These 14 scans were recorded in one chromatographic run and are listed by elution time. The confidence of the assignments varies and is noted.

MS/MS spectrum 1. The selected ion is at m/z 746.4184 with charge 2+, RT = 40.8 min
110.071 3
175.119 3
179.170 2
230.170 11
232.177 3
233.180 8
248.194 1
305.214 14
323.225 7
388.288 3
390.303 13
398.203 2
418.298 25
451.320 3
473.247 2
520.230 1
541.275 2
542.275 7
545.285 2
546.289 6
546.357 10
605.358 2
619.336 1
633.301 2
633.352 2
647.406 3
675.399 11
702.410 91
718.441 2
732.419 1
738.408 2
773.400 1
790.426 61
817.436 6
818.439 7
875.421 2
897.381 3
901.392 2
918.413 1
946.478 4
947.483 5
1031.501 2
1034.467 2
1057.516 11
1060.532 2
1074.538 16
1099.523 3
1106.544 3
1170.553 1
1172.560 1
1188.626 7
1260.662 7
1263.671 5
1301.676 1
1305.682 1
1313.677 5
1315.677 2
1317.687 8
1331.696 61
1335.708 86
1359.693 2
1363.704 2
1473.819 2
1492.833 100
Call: (tmtpro)-IQEDPN(-nh3)GK(tmtpro) (confidence 0.70); else something else (confidence 0.30)
Observed mass: 1490.822 Da
Explained peaks: 451.320 (y1); 605.358 (y3); 702.410 (y4); 817.436 (y5); 946.478 (y6); 1074.538 (y7); 418.298 (b1); 546.357 (b2); 675.399 (b3); 790.426 (b4); 1057.516 (y7-17); 773.400 (b4-17); 390.303 (a1); 647.406 (a3); 305.214 (whole tag)

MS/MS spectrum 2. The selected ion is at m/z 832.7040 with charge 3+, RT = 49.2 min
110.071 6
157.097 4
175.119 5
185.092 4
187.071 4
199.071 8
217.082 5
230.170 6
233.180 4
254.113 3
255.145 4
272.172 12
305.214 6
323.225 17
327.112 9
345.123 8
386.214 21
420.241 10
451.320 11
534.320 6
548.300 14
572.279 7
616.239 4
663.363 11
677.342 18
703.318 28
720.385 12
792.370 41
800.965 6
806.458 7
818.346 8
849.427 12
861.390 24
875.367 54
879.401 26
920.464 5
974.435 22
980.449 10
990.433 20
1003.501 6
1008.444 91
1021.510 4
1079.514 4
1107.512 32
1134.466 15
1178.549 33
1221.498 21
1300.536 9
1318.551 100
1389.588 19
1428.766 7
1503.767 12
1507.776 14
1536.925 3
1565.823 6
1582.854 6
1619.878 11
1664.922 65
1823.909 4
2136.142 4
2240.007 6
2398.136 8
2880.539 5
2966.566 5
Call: (tmtpro)-N(deam)QEDSEVAPSC(cam)VGDMADNPR (confidence 0.99)
Mods: a TMTpro tag on the N-terminus, deamidation on N1 and carbamidomethylation on C11
Explained intensity: 72%
Bond coverage: 18 of 19
Observed mass: 2495.090 Da
Explained peaks: 175.119 (y1); 272.172 (y2); 386.214 (y3); 572.279 (y5); 703.318 (y6); 818.346 (y7); 875.367 (y8); 974.435 (y9); 1134.466 (y10); 1221.498 (y11); 1318.551 (y12); 1389.588 (y13); 420.241 (b1); 548.300 (b2); 677.342 (b3); 792.370 (b4); 879.401 (b5); 1008.444 (b6); 1107.512 (b7); 1178.549 (b8); 255.145 (y2-17); 1300.536 (y12-18); 861.390 (b5-18); 990.433 (b6-18); 980.449 (a6); 1079.514 (a7); 157.097 (VG internal); 185.092 (PS internal); 187.071 (AD internal); 199.071 (SE-18 internal); 217.082 (SE internal); 327.112 (PSC(cam)-18 internal); 345.123 (PSC(cam) internal); 616.239 (PSC(cam)VGD internal); 305.214 (whole tag)

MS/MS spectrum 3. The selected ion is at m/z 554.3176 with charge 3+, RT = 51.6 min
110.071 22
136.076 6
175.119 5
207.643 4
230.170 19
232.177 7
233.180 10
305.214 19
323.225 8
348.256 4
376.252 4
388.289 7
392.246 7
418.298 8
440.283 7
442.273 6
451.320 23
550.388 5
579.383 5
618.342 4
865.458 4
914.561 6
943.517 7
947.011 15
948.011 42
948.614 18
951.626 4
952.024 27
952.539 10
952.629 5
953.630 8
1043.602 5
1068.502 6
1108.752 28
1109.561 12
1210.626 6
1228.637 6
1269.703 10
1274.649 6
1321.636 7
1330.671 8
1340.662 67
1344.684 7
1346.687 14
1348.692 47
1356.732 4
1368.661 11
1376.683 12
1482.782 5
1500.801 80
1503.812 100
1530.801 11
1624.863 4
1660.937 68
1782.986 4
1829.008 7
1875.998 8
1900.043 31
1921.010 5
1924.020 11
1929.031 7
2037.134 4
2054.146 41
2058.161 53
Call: unidentified
Observed mass: 1659.931 Da

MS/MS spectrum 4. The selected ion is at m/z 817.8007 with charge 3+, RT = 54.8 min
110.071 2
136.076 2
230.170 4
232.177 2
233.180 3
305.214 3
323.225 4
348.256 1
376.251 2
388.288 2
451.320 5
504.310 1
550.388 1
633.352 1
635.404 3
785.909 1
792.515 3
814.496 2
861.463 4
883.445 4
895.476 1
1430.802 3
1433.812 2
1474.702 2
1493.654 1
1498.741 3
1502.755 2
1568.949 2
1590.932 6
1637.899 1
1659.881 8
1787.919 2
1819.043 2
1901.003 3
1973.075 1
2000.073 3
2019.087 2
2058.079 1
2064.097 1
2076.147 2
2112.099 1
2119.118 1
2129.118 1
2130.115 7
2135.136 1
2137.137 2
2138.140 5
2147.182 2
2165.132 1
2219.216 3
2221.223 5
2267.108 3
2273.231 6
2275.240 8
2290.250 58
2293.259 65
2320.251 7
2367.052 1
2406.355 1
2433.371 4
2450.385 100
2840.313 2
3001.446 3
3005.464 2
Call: (tmtpro)-AQELDK(tmtpro)TQDELVK(tmtpro) with a sodium ion in place of a proton (+21.982 Da) (unlocalised) (confidence 0.40); else something else (confidence 0.60)
Observed mass: 2450.380 Da
Explained peaks: 451.320 (y1); 550.388 (y2); 792.515 (y4); 1568.949 (y8); 1819.043 (y10); 2076.147 (y12); 376.251 (b1); 504.310 (b2); 633.352 (b3); 883.445 (b5); 1659.881 (b9); 348.256 (a1); 305.214 (whole tag)

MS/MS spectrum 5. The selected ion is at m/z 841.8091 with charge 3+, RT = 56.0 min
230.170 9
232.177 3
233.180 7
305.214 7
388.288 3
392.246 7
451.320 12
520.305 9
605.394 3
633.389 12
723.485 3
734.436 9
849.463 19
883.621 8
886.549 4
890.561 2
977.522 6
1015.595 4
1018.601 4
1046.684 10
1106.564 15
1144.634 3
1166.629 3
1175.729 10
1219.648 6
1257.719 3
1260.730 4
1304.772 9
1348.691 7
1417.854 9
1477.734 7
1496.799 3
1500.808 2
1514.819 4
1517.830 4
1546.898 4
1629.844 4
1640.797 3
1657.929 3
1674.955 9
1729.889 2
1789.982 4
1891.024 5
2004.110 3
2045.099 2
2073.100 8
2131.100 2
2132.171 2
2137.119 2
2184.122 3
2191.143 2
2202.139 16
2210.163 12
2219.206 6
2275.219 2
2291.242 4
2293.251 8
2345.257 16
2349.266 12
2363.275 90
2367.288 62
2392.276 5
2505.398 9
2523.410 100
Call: (tmtpro)-SQLTDQELEEYK(tmtpro)K(tmtpro) (confidence 0.99)
Mods: a TMTpro tag on the N-terminus, a TMTpro tag on K12 and a TMTpro tag on K13
Explained intensity: 49%
Bond coverage: 12 of 12
Observed mass: 2522.405 Da
Explained peaks: 451.320 (y1); 883.621 (y2); 1046.684 (y3); 1175.729 (y4); 1304.772 (y5); 1417.854 (y6); 1546.898 (y7); 1674.955 (y8); 1789.982 (y9); 1891.024 (y10); 2004.110 (y11); 2132.171 (y12); 392.246 (b1); 520.305 (b2); 633.389 (b3); 734.436 (b4); 849.463 (b5); 977.522 (b6); 1106.564 (b7); 1219.648 (b8); 1348.691 (b9); 1477.734 (b10); 1640.797 (b11); 2073.100 (b12); 1657.929 (y8-17); 605.394 (a3); 2045.099 (a12); 2523.410 (p); 305.214 (whole tag)

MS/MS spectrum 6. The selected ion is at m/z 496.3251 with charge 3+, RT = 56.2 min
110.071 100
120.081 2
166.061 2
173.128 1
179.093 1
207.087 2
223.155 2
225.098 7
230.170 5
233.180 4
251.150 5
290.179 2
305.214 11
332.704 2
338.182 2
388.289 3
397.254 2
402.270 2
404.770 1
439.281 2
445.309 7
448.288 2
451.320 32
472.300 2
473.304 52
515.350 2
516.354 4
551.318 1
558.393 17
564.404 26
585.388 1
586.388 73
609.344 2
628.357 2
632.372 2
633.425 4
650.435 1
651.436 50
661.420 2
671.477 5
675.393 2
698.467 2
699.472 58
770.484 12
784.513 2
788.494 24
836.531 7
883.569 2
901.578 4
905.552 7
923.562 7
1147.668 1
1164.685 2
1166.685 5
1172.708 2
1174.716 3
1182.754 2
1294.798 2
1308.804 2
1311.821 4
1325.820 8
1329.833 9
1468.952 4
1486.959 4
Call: (tmtpro)-PAILHSLK(tmtpro) (confidence 0.99)
Mods: a TMTpro tag on the N-terminus and a TMTpro tag on K8
Explained intensity: 84%
Bond coverage: 7 of 7
Observed mass: 1485.953 Da
Explained peaks: 451.320 (y1); 564.404 (y2); 651.436 (y3); 788.494 (y4); 901.578 (y5); 402.270 (b1); 473.304 (b2); 586.388 (b3); 699.472 (b4); 836.531 (b5); 923.562 (b6); 633.425 (y3-18); 770.484 (y4-18); 883.569 (y5-18); 905.552 (b6-18); 445.309 (a2); 558.393 (a3); 671.477 (a4); 1486.959 (p); 207.087 (HS-18 internal); 223.155 (LH-28 internal); 225.098 (HS internal); 251.150 (LH internal); 338.182 (LHS internal); 110.071 (immonium H); 305.214 (whole tag)

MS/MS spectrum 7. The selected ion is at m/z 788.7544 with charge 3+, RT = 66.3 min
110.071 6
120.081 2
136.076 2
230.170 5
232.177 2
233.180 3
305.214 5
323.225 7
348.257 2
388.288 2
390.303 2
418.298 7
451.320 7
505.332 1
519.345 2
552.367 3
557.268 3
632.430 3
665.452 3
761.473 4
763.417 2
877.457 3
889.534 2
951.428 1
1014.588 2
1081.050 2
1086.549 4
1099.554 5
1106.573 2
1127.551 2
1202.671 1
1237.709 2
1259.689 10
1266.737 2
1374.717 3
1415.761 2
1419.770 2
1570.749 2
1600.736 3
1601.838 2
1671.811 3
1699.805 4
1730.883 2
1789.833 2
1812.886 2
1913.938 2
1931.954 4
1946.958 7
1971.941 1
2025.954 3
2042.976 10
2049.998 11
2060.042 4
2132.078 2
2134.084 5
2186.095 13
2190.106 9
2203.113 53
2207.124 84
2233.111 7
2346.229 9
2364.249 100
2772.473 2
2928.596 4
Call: (tmtpro)-LSEENIDSSAGNGVLTK(tmtpro), carrying a sodium ion in place of a proton (+21.982 Da) at an undetermined site (confidence 0.40); else something else (confidence 0.60)
Observed mass: 2363.241 Da
Explained peaks: 451.320 (y1); 552.367 (y2); 665.452 (y3); 1237.709 (y10); 1374.717 (y11); 1601.838 (y13); 1730.883 (y14); 1946.958 (y16); 418.298 (b1); 505.332 (b2); 763.417 (b4); 877.457 (b5); 1127.551 (b7); 1600.736 (b13); 1699.805 (b14); 1812.886 (b15); 1913.938 (b16); 390.303 (a1); 1099.554 (a7); 1671.811 (a14); 2364.249 (p); 305.214 (whole tag)

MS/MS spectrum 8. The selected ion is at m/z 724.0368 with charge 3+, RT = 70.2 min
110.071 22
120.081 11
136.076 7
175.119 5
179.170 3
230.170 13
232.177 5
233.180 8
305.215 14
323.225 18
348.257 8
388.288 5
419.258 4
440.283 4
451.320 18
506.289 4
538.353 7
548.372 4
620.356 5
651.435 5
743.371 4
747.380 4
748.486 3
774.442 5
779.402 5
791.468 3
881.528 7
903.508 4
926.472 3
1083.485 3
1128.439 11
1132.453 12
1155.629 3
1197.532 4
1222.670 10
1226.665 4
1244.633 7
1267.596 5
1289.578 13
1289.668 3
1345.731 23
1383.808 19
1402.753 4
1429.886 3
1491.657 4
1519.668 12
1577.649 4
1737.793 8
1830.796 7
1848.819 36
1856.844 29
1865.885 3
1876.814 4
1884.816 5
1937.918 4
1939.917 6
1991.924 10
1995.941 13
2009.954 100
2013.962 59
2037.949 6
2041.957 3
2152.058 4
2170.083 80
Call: (tmtpro)-NSLC(cam)FPEDTEISK(tmtpro) plus a sodium ion in place of a proton (+21.982 Da), site not determined (confidence 0.40); else something else (confidence 0.60)
Observed mass: 2169.089 Da
Explained peaks: 451.320 (y1); 538.353 (y2); 651.435 (y3); 881.528 (y5); 1244.633 (y8); 419.258 (b1); 506.289 (b2); 779.402 (b4); 926.472 (b5); 1289.578 (b8); 1519.668 (b10); 2170.083 (p); 120.081 (immonium F); 305.215 (whole tag)

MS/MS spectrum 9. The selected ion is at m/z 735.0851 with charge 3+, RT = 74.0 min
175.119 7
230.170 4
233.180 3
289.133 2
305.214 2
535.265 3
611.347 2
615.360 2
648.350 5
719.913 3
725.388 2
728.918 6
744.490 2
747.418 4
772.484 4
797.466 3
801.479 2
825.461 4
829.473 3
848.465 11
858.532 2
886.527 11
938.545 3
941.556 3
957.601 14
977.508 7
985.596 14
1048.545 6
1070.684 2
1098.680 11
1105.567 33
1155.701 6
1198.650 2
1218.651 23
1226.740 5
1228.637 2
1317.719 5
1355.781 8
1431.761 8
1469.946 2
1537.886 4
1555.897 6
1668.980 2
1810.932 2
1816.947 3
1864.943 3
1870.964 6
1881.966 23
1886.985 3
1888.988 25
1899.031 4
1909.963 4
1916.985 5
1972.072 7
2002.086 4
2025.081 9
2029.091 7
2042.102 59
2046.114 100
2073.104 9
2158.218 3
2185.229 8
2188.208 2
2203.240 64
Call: not identified
Observed mass: 2202.233 Da

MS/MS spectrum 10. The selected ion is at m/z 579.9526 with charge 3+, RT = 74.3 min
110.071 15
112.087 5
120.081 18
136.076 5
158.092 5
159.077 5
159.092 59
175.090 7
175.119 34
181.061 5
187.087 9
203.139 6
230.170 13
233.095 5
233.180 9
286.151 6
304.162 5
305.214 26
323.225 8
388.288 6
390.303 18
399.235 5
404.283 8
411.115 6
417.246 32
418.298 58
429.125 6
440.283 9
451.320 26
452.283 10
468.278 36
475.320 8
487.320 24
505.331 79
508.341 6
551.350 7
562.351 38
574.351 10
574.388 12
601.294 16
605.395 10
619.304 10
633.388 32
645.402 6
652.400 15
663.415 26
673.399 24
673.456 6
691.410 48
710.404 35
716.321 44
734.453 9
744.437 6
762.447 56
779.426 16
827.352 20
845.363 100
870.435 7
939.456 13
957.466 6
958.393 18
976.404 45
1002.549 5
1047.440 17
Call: (tmtpro)-ISWAMEDS(-h2o)DLER (confidence 0.35); else (tmtpro)-ISWAMED(-h2o)SDLER (confidence 0.25); else (tmtpro)-ISWAMEDSD(-h2o)LER (confidence 0.25); else something else (confidence 0.15)
Localization is not certain.
Observed mass: 1736.836 Da
Explained peaks (first sequence): 175.119 (y1); 304.162 (y2); 417.246 (y3); 601.294 (y5); 716.321 (y6); 845.363 (y7); 976.404 (y8); 1047.440 (y9); 418.298 (b1); 505.331 (b2); 691.410 (b3); 762.447 (b4); 158.092 (y1-17); 286.151 (y2-18); 399.235 (y3-18); 827.352 (y7-18); 958.393 (y8-18); 487.320 (b2-18); 673.399 (b3-18); 744.437 (b4-18); 390.303 (a1); 663.415 (a3); 734.453 (a4); 429.125 (EDS(-h2o)D internal); 112.087 (immonium R-17); 159.092 (immonium W); 305.214 (whole tag)

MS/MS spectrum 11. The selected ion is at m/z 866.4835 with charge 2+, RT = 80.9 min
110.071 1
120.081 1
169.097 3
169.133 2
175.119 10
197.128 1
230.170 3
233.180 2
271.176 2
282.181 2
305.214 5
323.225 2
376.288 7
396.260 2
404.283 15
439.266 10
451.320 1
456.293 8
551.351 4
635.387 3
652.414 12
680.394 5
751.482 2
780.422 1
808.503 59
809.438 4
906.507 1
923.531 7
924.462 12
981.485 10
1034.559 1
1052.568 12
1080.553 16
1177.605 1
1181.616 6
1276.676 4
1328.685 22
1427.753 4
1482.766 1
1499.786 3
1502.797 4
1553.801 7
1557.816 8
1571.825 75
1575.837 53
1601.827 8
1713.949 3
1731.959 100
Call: (tmtpro)-VFEEDGVPVPALR (confidence 0.99)
Mods: a TMTpro tag on the N-terminus
Explained intensity: 66%
Bond coverage: 10 of 12
Observed mass: 1730.952 Da
Explained peaks: 175.119 (y1); 456.293 (y4); 652.414 (y6); 751.482 (y7); 808.503 (y8); 923.531 (y9); 1052.568 (y10); 1181.616 (y11); 1328.685 (y12); 404.283 (b1); 551.351 (b2); 680.394 (b3); 809.438 (b4); 924.462 (b5); 981.485 (b6); 1080.553 (b7); 1177.605 (b8); 1276.676 (b9); 271.176 (y2-17); 439.266 (y4-17); 635.387 (y6-17); 906.507 (y9-17); 1034.559 (y10-18); 376.288 (a1); 1731.959 (p); 169.097 (PA internal); 169.133 (VP-28 internal); 197.128 (VP internal); 282.181 (PAL internal); 120.081 (immonium F); 305.214 (whole tag)

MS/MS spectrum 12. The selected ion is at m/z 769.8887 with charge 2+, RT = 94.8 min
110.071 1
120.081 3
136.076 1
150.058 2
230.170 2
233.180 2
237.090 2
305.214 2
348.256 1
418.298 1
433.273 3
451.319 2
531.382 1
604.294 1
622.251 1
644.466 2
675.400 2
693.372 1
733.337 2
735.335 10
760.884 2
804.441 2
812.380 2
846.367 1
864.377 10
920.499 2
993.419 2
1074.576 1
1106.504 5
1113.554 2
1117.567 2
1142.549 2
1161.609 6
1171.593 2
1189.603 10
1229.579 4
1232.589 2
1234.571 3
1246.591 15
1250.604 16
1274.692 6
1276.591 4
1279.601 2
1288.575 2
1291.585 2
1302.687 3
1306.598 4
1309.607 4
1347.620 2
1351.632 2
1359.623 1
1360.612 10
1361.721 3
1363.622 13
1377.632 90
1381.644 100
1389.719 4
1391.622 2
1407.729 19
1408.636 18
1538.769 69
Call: none found
Observed mass: 1537.763 Da

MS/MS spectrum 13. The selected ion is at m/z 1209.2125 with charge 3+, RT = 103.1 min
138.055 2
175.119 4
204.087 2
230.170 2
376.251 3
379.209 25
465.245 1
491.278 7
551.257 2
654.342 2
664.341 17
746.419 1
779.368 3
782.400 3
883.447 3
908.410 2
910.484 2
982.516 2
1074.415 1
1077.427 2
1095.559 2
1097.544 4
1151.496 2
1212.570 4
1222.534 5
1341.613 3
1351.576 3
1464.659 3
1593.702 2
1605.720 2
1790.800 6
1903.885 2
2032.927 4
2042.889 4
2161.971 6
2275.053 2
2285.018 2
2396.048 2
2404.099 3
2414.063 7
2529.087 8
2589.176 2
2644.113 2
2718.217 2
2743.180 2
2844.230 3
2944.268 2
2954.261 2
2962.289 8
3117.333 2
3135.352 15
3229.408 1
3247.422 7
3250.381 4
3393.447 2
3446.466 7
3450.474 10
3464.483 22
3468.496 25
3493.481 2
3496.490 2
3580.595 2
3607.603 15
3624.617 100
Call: (tmtpro)-ADYQTVDDEIEANIEEIEANEEDIGDGFR plus a sodium ion in place of a proton (+21.982 Da), site not determined (confidence 0.90)
Observed mass: 3624.616 Da
Explained peaks: 175.119 (y1); 379.209 (y3); 551.257 (y5); 664.341 (y6); 779.368 (y7); 908.410 (y8); 1151.496 (y10); 1222.534 (y11); 1351.576 (y12); 1464.659 (y13); 1593.702 (y14); 2285.018 (y20); 2414.063 (y21); 2529.087 (y22); 2644.113 (y23); 2743.180 (y24); 2844.230 (y25); 3135.352 (y27); 3250.381 (y28); 376.251 (b1); 491.278 (b2); 654.342 (b3); 782.400 (b4); 883.447 (b5); 982.516 (b6); 1097.544 (b7); 1212.570 (b8); 1341.613 (b9); 1605.720 (b11); 1790.800 (b13); 1903.885 (b14); 2032.927 (b15); 2161.971 (b16); 2275.053 (b17); 2404.099 (b18); 2589.176 (b20); 2718.217 (b21); 2962.289 (b23); 3247.422 (b26); 2396.048 (y21-18); 2954.261 (y26-18); 3117.333 (y27-18); 2944.268 (b23-18); 3229.408 (b26-18)

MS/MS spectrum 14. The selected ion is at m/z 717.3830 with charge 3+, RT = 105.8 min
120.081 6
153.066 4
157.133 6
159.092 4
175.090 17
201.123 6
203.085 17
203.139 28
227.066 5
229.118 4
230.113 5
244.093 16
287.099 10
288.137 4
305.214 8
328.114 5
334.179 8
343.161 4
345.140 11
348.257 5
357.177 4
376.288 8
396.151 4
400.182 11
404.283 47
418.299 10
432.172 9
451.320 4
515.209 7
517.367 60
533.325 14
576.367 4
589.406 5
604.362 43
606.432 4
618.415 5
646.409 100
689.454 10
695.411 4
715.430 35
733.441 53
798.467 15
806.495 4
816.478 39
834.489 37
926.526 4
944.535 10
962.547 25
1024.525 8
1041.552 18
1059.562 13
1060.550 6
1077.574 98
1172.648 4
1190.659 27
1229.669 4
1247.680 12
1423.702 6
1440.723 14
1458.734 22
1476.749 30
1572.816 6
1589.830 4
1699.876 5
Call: (tmtpro)-VIESTQDLGNDLAGVMAL (confidence 0.99)
Mods: a TMTpro tag on the N-terminus
Explained intensity: 80%
Bond coverage: 13 of 17
Observed mass: 2149.127 Da
Explained peaks: 203.139 (y2); 334.179 (y3); 404.283 (b1); 517.367 (b2); 646.409 (b3); 733.441 (b4); 834.489 (b5); 962.547 (b6); 1077.574 (b7); 1190.659 (b8); 1247.680 (b9); 1476.749 (b11); 1589.830 (b12); 715.430 (b4-18); 816.478 (b5-18); 944.535 (b6-18); 1059.562 (b7-18); 1060.550 (b7-17); 1172.648 (b8-18); 1229.669 (b9-18); 1458.734 (b11-18); 1572.816 (b12-17); 1699.876 (b14-18); 376.288 (a1); 618.415 (a3); 806.495 (a5); 175.090 (MA-28 internal); 201.123 (DL-28 internal); 203.085 (MA internal); 229.118 (DL internal); 230.113 (TQ internal); 244.093 (QD internal); 287.099 (GND internal); 288.137 (GVM internal); 343.161 (NDL internal); 345.140 (TQD internal); 357.177 (QDL internal); 400.182 (DLGN internal); 432.172 (STQD internal); 305.214 (whole tag)

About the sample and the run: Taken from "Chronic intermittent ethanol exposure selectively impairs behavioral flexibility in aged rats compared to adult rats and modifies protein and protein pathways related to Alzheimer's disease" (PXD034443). The biological source of the sample is Rattus norvegicus. The sample: material: hippocampus; time: aged (70 weeks old at start); tmt mix: ethanol gavage and water gavage rats; fraction: 21. Enzymatic digestion was performed using trypsin. The mass spectrometer was Q Exactive HF.